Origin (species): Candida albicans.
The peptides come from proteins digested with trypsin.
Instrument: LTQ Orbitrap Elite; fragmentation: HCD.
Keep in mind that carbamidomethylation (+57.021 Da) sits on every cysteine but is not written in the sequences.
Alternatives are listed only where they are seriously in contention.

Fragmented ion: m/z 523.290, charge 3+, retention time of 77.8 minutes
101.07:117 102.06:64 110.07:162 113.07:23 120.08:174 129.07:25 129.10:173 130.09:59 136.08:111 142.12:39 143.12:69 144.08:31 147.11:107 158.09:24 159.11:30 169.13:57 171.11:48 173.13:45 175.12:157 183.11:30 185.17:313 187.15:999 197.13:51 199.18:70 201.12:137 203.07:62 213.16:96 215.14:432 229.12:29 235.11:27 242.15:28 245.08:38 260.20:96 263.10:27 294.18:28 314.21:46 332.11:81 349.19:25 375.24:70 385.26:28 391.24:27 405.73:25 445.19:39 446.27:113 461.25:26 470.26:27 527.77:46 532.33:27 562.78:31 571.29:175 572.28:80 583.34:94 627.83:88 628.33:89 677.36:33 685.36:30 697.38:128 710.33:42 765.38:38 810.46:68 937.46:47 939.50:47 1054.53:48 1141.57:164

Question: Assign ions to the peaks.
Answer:
* 175.12 = y(1)+
* 375.24 = y(3)+
* 446.27 = y(4)+
* 583.34 = y(5)+
* 697.38 = y(6)+
* 349.19 = y(6)++
* 810.46 = y(7)+
* 405.73 = y(7)++
* 939.50 = y(8)+
* 470.26 = y(8)++
* 1054.53 = y(9)+
* 527.77 = y(9)++
* 1141.57 = y(10)+
* 571.29 = y(10)++
* 627.83 = y(11)++
* 677.36 = y(12)++
* 215.14 = b(2)+
* 314.21 = b(3)+
* 158.09 = y(1)-NH3+
* 461.25 = y(8)-H2O++
* 562.78 = y(10)-NH3++
* 197.13 = b(2)-H2O+
* 187.15 = a(2)+
* 173.13 = IS-CO internal
* 183.11 = IS-H2O internal
* 185.17 = LV-CO internal
* 201.12 = IS internal
* 203.07 = SD internal
* 213.16 = LV internal
* 245.08 = DE internal
* 332.11 = SDE internal
* 445.19 = ISDE internal
* 102.06 = imm. E
* 110.07 = imm. H
* 628.33 = y(11)++ 13C

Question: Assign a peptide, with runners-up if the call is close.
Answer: TLVISDELNHASIR
Confidence in the match: confident

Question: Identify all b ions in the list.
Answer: b2 and b3.

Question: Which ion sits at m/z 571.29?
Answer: The m/z 571.29 peak is y(10)++, meaning the last 10 residues (SDELNHASIR), charge 2+.

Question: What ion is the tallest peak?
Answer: m/z 187.15 represents a(2)+, namely the first 2 residues (TL), charge 1+, minus CO.

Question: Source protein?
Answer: serine C-palmitoyltransferase (LCB2, Q5AKV0), residues 248 to 261.